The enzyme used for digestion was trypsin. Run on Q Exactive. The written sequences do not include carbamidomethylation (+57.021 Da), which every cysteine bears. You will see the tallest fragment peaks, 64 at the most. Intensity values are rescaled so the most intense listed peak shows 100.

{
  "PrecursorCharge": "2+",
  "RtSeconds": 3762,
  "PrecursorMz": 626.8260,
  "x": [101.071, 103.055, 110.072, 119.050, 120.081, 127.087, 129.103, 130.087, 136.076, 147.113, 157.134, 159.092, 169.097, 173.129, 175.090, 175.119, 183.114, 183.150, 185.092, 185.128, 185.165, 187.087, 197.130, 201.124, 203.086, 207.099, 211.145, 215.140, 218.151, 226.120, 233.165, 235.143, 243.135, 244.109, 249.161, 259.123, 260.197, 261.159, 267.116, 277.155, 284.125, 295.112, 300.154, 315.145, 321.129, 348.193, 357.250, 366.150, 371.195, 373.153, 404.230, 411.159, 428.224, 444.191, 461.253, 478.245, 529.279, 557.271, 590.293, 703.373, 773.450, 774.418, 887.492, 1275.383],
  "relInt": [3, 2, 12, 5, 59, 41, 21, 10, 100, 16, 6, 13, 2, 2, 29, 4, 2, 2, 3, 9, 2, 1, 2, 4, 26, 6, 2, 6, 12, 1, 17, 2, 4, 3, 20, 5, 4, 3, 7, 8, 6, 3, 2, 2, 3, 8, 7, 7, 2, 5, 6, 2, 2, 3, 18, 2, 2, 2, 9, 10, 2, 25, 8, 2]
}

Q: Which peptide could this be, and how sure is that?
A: AMYLALEGWAK
Match probability: 99%
Not ruled out: none in contention

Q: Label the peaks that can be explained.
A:
y1-H2O 129.103
y1-NH3 130.087
imm Y 136.076
y1 147.113
internal-LA-CO 157.134
imm W 159.092
a2 175.090
internal-LA 185.128
y2-NH3 201.124
b2 203.086
internal-LE-CO 215.140
y2 218.151
internal-LE 243.135
internal-GW 244.109
internal-YL-CO 249.161
internal-MY-CO 267.116
internal-YL 277.155
internal-MY 295.112
internal-LEG 300.154
internal-GWA 315.145
internal-YLA 348.193
b3 366.150
internal-ALEG 371.195
internal-EGW 373.153
y3 404.230
internal-EGWA 444.191
y4 461.253
y5 590.293
y6 703.373
y7 774.418

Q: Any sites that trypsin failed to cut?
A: Missed sites: 0.